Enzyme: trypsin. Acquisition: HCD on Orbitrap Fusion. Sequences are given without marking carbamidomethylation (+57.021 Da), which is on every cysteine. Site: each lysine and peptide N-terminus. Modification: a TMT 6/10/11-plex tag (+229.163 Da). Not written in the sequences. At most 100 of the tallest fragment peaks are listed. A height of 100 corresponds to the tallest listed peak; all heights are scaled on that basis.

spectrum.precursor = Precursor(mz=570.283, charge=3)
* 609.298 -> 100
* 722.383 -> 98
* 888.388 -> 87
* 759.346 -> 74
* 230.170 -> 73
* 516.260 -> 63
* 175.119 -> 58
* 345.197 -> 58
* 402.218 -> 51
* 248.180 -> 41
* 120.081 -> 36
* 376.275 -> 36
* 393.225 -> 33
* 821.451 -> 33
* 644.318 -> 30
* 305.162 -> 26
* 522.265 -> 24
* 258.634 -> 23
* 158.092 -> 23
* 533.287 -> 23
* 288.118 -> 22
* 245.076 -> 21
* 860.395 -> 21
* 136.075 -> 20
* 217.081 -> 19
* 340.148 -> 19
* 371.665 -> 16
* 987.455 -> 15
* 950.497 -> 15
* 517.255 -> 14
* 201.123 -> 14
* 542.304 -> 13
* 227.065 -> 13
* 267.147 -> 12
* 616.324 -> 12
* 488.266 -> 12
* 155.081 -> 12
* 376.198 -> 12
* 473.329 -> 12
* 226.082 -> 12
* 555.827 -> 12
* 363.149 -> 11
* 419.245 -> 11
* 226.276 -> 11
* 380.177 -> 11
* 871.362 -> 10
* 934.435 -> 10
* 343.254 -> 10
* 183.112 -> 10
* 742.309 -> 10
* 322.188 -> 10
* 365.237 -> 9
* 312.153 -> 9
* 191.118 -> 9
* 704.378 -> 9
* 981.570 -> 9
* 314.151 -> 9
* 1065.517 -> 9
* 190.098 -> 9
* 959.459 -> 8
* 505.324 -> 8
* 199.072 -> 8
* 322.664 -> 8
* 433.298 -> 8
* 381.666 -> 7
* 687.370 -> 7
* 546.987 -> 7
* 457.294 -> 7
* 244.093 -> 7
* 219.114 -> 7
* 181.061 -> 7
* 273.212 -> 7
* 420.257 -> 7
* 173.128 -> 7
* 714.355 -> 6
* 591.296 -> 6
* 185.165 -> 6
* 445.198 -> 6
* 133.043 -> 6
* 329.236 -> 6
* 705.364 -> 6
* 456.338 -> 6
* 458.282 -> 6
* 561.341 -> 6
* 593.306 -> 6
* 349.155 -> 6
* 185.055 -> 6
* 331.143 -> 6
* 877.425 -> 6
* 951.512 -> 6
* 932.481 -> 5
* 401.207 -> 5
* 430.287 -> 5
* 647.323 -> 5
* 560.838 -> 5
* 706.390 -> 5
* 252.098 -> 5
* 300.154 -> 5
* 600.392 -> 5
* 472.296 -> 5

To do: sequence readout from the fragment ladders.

The precursor's neutral mass is 1707.827 Da, given m/z 570.283 and charge 3+.

The y series goes from the C-terminus, and its starting value is water plus a proton (19.018):
y1 175.119: +156.101 = R
y2 322.188: +147.069 = F
y3 393.225: +71.037 = A
y4 522.265: +129.040 = E
y5 609.298: +87.033 = S
y6 722.383: +113.085 = L/I
y7 821.451: +99.068 = V
y8 950.497: +129.046 = E
y9 1065.517: +115.020 = D
Mass difference, last y ion to MH+: 643.32 = an open gap

b fragments, read from the N-terminus, starting with one proton (1.007):
b1 345.197: +344.190 = maybe D, after taking off the terminal +229.16
b2 402.218: +57.021 = G
b3 516.260: +114.042 = N
b4 644.318: +128.058 = Q
b5 759.346: +115.028 = D
b6 888.388: +129.042 = E
b7 987.455: +99.067 = V

These singly charged ions give only part of the sequence: [gap 344.190]GNQDEVLSEAFR. L stands for leucine or isoleucine, which have the same mass.

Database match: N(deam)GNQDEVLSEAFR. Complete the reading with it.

344.190 = (tmt)-N(deam) (calculated 344.190)
Its calculated mass is 1707.827 Da, and the precursor gives 1707.827.

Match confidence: very strong, 99%
Fragment matches:
mz,ion
120.081,imm. F
158.092,y1-NH3
173.128,internal-LS-CO
175.119,y1
183.112,internal-LS-H2O
191.118,internal-AF-CO
199.072,internal-SE-H2O
201.123,internal-LS
217.081,internal-SE
219.114,internal-AF
227.065,internal-DE-H2O
230.170,intact tag
244.093,internal-QD
245.076,internal-DE
288.118,internal-SEA
305.162,y2-NH3
322.188,y2
345.197,b1
376.198,y3-NH3
393.225,y3
402.218,b2
488.266,a3
516.260,b3
522.265,y4
609.298,y5
616.324,a4
644.318,b4
704.378,y6-H2O
722.383,y6
759.346,b5
821.451,y7
860.395,a6
871.362,b6-NH3
888.388,b6
932.481,y8-H2O
950.497,y8
959.459,a7
987.455,b7
1065.517,y9